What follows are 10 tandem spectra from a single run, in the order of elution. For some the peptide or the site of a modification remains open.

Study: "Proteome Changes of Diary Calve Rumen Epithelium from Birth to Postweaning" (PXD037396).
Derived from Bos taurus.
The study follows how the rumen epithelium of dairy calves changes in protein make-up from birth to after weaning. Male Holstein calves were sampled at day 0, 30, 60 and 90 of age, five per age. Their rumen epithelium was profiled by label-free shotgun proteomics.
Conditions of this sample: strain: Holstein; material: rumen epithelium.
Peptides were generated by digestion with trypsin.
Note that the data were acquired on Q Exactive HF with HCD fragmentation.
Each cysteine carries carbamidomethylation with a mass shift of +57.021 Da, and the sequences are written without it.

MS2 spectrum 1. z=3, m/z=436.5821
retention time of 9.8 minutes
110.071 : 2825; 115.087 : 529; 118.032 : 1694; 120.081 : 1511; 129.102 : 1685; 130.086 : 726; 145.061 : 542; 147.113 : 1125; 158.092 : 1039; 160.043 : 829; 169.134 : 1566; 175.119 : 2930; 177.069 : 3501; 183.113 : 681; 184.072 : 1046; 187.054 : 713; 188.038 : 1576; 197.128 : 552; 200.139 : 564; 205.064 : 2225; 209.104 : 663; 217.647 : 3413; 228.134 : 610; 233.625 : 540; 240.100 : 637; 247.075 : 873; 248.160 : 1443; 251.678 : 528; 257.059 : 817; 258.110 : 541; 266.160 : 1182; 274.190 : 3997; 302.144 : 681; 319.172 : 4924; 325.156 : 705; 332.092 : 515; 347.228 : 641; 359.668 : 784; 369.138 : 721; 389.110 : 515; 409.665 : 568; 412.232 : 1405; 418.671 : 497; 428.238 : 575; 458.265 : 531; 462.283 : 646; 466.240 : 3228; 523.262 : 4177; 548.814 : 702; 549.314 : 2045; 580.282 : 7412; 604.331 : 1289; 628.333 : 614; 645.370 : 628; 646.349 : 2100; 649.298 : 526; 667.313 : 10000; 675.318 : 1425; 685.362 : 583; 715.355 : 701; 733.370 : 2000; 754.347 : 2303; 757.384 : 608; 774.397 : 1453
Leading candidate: HKPVLEEQVTK
Assignment confidence: highly likely
Runners-up: nothing close
Precursor error: -0.0 ppm | Explained intensity: 15% | Protein: Kinectin 1 (KTN1, A0AAA9SFW6)
Interpreted peaks: {"110.07": "Imm-H", "733.37": "y6", "129.10": "y1-H2O", "248.16": "y2", "604.33": "y5", "266.16": "b2", "147.11": "y1", "130.09": "y1-NH3", "715.36": "y6-H2O", "462.28": "b4", "347.23": "y3", "458.27": "y4-NH3"}

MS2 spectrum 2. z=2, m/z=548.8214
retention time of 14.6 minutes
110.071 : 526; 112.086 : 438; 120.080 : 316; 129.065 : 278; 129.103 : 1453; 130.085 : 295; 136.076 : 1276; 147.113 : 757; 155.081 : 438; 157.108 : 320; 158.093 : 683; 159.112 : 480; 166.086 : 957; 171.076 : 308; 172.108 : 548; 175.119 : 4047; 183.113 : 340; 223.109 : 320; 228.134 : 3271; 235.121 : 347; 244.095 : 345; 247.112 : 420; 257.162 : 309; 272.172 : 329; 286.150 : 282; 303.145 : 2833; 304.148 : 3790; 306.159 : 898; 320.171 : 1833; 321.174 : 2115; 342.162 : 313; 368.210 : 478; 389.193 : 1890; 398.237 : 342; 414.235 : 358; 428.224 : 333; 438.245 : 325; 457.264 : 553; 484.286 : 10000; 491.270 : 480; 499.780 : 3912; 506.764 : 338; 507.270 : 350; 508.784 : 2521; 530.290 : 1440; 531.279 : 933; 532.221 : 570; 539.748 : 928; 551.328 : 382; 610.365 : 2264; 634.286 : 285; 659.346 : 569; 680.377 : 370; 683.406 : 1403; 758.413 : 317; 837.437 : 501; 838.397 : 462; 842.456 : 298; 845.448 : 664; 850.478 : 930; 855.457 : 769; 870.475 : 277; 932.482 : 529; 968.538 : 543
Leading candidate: KLGDPTGPALK
Assignment confidence: highly likely
Runners-up: nothing close
Precursor error: -0.5 ppm | Explained intensity: 10% | Protein: Septin 9 (SEPTIN9, A0A3Q1MB56)
Interpreted peaks: {"129.10": "y1-H2O", "683.41": "y7", "855.46": "y9", "147.11": "y1", "968.54": "y10", "837.44": "b9", "414.24": "b4", "428.22": "y9++", "130.09": "y1-NH3"}

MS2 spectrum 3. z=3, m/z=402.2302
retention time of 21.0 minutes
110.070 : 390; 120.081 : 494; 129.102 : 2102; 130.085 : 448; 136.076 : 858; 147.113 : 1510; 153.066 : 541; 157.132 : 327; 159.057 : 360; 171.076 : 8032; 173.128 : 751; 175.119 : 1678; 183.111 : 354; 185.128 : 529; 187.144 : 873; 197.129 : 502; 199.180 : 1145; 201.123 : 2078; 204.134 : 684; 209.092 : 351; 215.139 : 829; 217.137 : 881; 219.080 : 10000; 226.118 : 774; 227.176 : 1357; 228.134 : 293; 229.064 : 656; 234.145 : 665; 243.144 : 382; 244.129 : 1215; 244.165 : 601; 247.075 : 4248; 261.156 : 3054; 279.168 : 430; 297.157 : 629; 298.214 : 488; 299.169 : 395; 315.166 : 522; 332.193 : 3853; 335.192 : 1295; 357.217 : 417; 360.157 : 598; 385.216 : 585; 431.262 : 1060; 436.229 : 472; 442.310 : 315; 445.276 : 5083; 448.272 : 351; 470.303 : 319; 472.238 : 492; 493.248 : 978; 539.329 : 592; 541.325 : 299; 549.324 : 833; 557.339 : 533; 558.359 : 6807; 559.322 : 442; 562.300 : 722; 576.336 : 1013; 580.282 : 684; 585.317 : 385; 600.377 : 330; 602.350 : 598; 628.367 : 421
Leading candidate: LKDDLATITSK
Assignment confidence: highly likely
Runners-up: nothing close
Precursor error: -1.9 ppm | Explained intensity: 11% | Protein: Dystonin (DST, A0AAA9SCC2)
Interpreted peaks: {"129.10": "y1-H2O", "147.11": "y1", "335.19": "y3", "549.32": "y5", "234.15": "y2", "602.35": "y6-H2O", "472.24": "b4", "130.09": "y1-NH3", "357.22": "b3", "585.32": "b5", "448.27": "y4"}
Apparently also in the isolation window: DMLLANK/2 at m/z 402.72, with b2 247.08, y2 261.16, y3 332.19, b3 360.16, y4 445.28, y5 558.36

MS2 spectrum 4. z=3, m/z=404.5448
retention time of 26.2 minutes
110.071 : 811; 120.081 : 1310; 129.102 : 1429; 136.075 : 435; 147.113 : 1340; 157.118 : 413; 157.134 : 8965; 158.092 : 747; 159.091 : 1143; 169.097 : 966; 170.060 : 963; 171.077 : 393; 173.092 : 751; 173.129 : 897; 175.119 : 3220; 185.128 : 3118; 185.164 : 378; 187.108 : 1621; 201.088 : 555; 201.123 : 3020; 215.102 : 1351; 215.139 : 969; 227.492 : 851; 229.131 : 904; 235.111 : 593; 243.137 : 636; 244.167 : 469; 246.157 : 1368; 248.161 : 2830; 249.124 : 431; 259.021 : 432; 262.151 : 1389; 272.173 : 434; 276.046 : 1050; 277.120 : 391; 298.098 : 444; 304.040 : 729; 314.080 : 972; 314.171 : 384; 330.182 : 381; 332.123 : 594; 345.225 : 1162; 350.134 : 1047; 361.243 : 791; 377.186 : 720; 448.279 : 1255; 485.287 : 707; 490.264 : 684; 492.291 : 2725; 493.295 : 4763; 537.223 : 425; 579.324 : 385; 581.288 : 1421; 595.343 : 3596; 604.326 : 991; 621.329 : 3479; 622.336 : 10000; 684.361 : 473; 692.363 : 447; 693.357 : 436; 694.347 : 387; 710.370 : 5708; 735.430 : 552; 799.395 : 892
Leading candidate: AEVLDGAHLMR
Assignment confidence: highly likely
Runners-up: nothing close
Precursor error: -0.2 ppm | Explained intensity: 8% | Protein: gamma-butyrobetaine dioxygenase (BBOX1, F1N4U6)
Interpreted peaks: {"175.12": "y1", "799.40": "y7", "110.07": "Imm-H", "173.09": "a2", "158.09": "y1-NH3", "201.09": "b2", "684.36": "y6", "314.17": "y5++"}

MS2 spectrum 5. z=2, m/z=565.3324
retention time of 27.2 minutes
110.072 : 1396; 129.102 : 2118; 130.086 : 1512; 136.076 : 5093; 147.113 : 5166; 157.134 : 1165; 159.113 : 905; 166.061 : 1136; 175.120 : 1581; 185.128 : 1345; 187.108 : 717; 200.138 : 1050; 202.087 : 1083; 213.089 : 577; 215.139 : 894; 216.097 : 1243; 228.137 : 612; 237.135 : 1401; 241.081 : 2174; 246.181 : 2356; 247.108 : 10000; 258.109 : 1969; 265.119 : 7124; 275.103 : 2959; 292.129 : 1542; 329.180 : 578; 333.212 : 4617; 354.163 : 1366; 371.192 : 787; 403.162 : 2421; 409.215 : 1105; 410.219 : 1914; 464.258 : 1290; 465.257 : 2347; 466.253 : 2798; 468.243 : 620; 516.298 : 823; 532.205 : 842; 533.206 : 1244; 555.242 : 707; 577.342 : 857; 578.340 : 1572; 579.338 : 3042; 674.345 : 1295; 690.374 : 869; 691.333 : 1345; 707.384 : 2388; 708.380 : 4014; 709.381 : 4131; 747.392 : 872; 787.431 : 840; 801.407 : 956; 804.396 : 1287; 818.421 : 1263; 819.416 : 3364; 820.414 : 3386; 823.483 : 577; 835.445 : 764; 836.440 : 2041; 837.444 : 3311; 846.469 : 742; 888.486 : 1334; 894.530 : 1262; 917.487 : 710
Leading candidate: ALVVSVNVNSK
Assignment confidence: highly likely
Runners-up: nothing close
Precursor error: -0.0 ppm | Explained intensity: 12%
Interpreted peaks: {"147.11": "y1", "129.10": "y1-H2O", "130.09": "y1-NH3", "185.13": "b2", "464.26": "y9-H2O++", "157.13": "a2", "747.39": "y7", "846.47": "y8"}

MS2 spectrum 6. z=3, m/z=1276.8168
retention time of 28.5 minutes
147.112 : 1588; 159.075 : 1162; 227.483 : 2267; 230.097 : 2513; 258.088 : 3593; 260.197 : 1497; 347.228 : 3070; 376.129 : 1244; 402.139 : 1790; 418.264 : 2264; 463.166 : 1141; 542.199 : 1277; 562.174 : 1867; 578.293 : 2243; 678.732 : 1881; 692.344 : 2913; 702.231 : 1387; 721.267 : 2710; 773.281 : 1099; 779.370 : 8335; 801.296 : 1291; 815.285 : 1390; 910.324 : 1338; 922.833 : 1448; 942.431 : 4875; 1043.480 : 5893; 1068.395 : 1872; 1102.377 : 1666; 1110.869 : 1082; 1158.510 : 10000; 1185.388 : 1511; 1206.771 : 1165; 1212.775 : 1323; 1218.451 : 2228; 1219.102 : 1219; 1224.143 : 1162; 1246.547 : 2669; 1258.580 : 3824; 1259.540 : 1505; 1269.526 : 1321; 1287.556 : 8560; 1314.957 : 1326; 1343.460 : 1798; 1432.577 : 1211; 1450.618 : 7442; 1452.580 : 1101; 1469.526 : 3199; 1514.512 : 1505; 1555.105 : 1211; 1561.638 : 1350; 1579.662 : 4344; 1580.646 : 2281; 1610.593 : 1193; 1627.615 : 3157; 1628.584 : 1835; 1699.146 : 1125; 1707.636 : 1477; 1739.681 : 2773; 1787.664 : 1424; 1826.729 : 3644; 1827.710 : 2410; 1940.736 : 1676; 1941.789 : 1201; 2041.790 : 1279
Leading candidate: GTPCGSCPNHCDNGLCTNSCEYEDTYSNCASLK
Assignment confidence: almost certain
Runners-up: nothing close
Precursor error: -0.9 ppm | Explained intensity: 66% | Protein: Cysteine-rich secretory protein 2 (CRISP3, Q3ZCL0)
Interpreted peaks: {"1158.51": "y10", "1287.56": "y11", "779.37": "y7", "1450.62": "y12", "1043.48": "y9", "942.43": "y8", "1579.66": "y13", "1826.73": "y15", "258.09": "int PC", "1627.62": "b15", "347.23": "y3", "692.34": "y6", "1739.68": "y14", "230.10": "int PC-CO", "418.26": "y4", "578.29": "y5", "1068.40": "b10", "562.17": "int PCGSC", "1343.46": "b12", "1940.74": "y16", "147.11": "y1", "1514.51": "b14", "260.20": "y2", "1787.66": "b16", "702.23": "b7-H2O", "1561.64": "y13-H2O", "1269.53": "y11-H2O", "2041.79": "y17", "542.20": "b6-H2O", "376.13": "int CTN", "1555.11": "y26++", "1432.58": "y12-H2O", "1610.59": "b15-NH3", "159.08": "b2"}

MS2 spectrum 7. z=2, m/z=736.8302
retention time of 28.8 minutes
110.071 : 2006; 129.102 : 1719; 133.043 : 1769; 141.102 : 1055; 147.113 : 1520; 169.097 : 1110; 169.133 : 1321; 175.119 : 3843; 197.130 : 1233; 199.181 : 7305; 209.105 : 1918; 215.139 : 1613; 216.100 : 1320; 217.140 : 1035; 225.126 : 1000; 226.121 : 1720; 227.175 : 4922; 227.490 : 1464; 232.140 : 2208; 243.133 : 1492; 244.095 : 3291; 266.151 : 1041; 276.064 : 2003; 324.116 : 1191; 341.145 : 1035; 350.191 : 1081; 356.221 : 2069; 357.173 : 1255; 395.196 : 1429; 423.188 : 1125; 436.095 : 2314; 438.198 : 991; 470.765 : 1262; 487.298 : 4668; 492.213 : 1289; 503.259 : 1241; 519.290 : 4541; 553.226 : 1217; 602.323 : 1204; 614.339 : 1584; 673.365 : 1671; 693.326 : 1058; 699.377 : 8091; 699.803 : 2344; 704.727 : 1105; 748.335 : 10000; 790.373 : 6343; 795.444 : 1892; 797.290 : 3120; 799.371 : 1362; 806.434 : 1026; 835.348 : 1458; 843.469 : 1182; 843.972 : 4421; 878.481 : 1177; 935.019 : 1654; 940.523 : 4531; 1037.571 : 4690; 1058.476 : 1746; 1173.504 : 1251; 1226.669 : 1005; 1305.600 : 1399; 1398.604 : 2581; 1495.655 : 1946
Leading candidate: CDCPPGLAVGVDGR
Assignment confidence: almost certain
Runners-up: nothing close
Precursor error: -6.1 ppm | Explained intensity: 22% | Protein: Fibrillin-2 (FBN2, F1MTZ4)
Interpreted peaks: {"1037.57": "y11", "519.29": "y11++", "940.52": "y10", "175.12": "y1", "436.10": "b3", "232.14": "y2", "276.06": "b2", "133.04": "a1", "673.37": "y7", "470.77": "y10++", "503.26": "y5", "602.32": "y6", "843.47": "y9"}
Apparently also in the isolation window: LLELDQPPQDDEDPDSPKR/3 at m/z 736.36, with b2 227.18, b3 356.22, y4 487.30, y6 699.38, y9 1058.48, y10 1173.50, y12 1398.60

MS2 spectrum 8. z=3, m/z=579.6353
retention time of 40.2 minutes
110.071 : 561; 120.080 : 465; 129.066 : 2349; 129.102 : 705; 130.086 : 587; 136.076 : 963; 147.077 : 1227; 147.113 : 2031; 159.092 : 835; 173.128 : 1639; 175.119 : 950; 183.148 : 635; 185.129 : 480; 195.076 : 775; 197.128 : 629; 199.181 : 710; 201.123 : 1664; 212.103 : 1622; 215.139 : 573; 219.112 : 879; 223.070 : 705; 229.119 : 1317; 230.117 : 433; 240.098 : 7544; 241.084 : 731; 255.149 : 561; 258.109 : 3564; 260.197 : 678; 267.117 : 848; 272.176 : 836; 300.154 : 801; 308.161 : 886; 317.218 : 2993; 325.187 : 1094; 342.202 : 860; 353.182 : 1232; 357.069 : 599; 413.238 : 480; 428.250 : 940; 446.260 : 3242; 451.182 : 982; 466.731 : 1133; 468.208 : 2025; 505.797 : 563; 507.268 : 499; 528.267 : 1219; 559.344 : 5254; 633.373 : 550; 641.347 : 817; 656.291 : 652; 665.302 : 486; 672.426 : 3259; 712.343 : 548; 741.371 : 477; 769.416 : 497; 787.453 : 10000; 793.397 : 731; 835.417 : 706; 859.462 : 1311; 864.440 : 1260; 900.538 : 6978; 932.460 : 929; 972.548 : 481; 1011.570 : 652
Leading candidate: SLLALEAFHVSHPCR
Assignment confidence: about even
Runners-up: nothing close
Interpreted peaks: {"201.12": "b2", "173.13": "a2", "175.12": "y1", "656.29": "y5", "110.07": "Imm-H", "712.34": "y12++", "120.08": "Imm-F"}
Apparently also in the isolation window: EQIDIIEGIK/2 at m/z 579.32, with y1 147.11, b2 258.11, y2 260.20, y3 317.22, y4 446.26, y5 559.34, y6 672.43, y7 787.45, y8 900.54

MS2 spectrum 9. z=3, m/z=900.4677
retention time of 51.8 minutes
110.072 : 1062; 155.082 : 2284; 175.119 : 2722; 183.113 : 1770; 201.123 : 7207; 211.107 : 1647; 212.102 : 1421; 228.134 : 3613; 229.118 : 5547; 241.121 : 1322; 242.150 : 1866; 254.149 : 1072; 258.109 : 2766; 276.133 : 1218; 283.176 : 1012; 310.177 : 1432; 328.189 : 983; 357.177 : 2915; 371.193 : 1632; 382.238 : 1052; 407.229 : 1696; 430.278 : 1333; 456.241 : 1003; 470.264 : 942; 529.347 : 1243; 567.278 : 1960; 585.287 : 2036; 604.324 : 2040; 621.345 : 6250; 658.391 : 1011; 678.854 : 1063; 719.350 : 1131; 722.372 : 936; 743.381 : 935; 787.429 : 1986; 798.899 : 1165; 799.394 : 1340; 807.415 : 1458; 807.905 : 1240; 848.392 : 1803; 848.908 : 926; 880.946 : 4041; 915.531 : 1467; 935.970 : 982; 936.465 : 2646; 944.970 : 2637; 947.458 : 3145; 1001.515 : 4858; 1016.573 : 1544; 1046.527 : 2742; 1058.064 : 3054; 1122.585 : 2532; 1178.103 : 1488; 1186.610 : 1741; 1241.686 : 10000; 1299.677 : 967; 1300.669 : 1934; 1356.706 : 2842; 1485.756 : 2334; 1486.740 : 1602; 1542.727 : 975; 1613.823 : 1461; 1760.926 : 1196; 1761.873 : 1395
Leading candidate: EVVQEILQFQEDPQTKEEVAALR
Assignment confidence: almost certain
Runners-up: nothing close
Precursor error: -0.0 ppm | Explained intensity: 74% | Protein: Periplakin (PPL, F1N2K8)
Interpreted peaks: {"1241.69": "y11", "201.12": "a2", "621.35": "y11++", "229.12": "b2", "1001.52": "y17++", "880.95": "y15++", "228.13": "int VQ", "1058.06": "y18++", "357.18": "int VQE", "1356.71": "y12", "258.11": "int QE", "175.12": "y1", "936.47": "y16-NH3++", "944.97": "y16++", "1122.59": "y19++", "1485.76": "y13", "585.29": "b5", "787.43": "y7", "567.28": "b5-H2O", "242.15": "int LQ", "1186.61": "y20++", "211.11": "b2-H2O", "371.19": "int QEI", "1016.57": "y9", "1178.10": "y20-NH3++", "915.53": "y8", "1613.82": "y14", "807.42": "y14++", "310.18": "b3-H2O", "799.39": "y14-NH3++ 13C", "430.28": "y4", "529.35": "y5", "276.13": "int QF", "798.90": "y14-NH3++", "678.85": "y12++", "658.39": "y6", "456.24": "b4", "328.19": "b3", "935.97": "y16-H2O++", "470.26": "int VQEI", "743.38": "y13++"}

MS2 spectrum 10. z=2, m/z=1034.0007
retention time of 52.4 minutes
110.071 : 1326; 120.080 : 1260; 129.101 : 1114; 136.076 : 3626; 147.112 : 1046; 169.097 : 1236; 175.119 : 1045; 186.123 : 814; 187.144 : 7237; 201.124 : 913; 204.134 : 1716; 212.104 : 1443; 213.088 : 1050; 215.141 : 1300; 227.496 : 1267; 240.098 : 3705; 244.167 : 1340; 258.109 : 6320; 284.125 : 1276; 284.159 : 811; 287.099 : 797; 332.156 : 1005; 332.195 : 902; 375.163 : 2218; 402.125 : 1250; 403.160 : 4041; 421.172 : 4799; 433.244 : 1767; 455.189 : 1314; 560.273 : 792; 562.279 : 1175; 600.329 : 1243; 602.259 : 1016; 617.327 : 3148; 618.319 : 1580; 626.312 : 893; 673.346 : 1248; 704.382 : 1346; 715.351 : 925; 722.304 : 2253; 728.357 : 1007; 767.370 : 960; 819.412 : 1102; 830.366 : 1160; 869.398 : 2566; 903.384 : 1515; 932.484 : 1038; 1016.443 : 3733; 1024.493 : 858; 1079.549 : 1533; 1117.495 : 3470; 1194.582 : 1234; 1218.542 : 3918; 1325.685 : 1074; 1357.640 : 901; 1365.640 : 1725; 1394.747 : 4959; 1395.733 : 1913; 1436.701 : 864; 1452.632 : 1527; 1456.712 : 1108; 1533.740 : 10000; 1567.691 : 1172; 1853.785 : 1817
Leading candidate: EQYIPNQDFLDSDLLEK
Assignment confidence: almost certain
Runners-up: nothing close
Precursor error: +1.2 ppm | Explained intensity: 41% | Protein: Arylamine N-acetyltransferase 1 (NAT1, Q1JPA6)
Interpreted peaks: {"1533.74": "y13", "258.11": "b2", "421.17": "b3", "403.16": "b3-H2O", "240.10": "b2-H2O", "136.08": "Imm-Y", "1117.50": "b9-H2O", "1079.55": "y9", "704.38": "y6", "455.19": "int PNQD", "120.08": "Imm-F", "600.33": "y5-NH3", "1194.58": "y10", "129.10": "y1-H2O", "819.41": "y7", "147.11": "y1", "932.48": "y8", "602.26": "int PNQDF", "767.37": "y13++", "1436.70": "y12"}